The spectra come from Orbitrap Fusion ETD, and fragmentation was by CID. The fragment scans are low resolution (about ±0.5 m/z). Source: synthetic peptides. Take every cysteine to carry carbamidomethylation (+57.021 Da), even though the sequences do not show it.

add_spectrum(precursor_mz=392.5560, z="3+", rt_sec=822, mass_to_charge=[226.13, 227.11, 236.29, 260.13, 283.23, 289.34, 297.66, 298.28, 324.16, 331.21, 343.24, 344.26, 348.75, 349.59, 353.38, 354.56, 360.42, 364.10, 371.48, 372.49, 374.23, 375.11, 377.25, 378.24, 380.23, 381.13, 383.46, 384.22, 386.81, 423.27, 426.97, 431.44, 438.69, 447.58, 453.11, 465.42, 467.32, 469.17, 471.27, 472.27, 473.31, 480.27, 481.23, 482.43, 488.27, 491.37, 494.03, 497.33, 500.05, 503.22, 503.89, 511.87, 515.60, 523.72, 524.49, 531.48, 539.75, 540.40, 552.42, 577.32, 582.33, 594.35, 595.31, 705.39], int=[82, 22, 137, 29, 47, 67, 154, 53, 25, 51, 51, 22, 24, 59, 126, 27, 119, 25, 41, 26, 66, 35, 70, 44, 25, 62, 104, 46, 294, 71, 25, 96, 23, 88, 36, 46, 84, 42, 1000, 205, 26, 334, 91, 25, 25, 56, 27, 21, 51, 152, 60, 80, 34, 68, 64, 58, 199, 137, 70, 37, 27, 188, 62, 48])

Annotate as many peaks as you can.
y3 +ARK 374.23; y4 +P 471.27; y4^2 236.29; y10^2 539.75; y10^3 360.42; b3 +PPE 324.16; b4 +V 423.27; b5 +G 480.27; b6 +P 577.32; b7 +Q 705.39; b7^2 353.38; precursor-H2O^3 386.81; y4 isotope 472.27; b5 isotope 481.23

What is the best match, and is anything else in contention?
{"PPEVGPQPARK": "firm"}

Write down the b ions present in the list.
b3, b4, b5, b6 and b7.

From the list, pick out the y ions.
y3, y4 and y10.

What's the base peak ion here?
The identity of the m/z 471.27 peak is y4: the last 4 residues (PARK), charge 1+.

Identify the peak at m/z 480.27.
m/z 480.27, ion b5, the first 5 residues (PPEVG), charge 1+.